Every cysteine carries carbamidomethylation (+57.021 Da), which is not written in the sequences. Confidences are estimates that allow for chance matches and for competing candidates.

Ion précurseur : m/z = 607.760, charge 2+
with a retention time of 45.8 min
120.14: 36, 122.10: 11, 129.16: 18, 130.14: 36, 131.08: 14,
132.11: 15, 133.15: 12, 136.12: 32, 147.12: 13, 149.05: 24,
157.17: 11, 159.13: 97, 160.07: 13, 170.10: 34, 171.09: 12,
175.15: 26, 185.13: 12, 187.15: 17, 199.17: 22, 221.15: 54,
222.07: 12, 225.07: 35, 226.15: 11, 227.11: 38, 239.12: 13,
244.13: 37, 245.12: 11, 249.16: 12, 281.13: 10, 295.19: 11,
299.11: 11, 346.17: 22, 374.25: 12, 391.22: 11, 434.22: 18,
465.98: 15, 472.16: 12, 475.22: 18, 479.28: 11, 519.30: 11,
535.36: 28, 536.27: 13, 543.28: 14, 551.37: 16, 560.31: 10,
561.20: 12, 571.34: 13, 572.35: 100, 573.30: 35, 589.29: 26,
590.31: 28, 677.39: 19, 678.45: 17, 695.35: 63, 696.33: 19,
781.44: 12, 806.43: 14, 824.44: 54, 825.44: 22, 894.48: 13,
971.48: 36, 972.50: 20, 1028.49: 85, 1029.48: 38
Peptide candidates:
- WGFECTCVR	99%
Modified residues: only the fixed ones | Theoretical neutral mass: 1213.5008 Da | Matched intensity: 36% | Backbone bonds with an ion: 7 of 8 | Protein: SET domain-containing protein (Tb03.27F10.740, Q57WV8) | Protein's organism: Trypanosoma brucei | Precursor neutral mass: 1213.505 Da | Residues whose order the peaks leave open: C7-V8
Peak annotations: 120.14 -> immonium F, 157.17 -> y1-H2O, 175.15 -> y1, 244.13 -> b2, 391.22 -> b3, 434.22 -> y3, 535.36 -> y4, 536.27 -> y4 isotope, 677.39 -> y5-H2O, 695.35 -> y5, 696.33 -> y5 isotope, 781.44 -> b6, 806.43 -> y6-H2O, 824.44 -> y6, 825.44 -> y6 isotope, 971.48 -> y7, 972.50 -> y7 isotope, 1028.49 -> y8, 1029.48 -> y8 isotope

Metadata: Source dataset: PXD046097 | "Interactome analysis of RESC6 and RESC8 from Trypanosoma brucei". The sample was prepared from Trypanosoma brucei. The sample: strain: procyclic form 29-13; material: mitochondrial extract; extract: streptavidin pulldown of biotinylated proteins; genotype: RESC6-TurboID, RESC14 RNAi. Proteins were cut into peptides with trypsin. Tandem mass spectra were obtained on Orbitrap Fusion Lumos by means of HCD fragmentation. Low-resolution MS/MS; allow 0.5 m/z on fragment masses.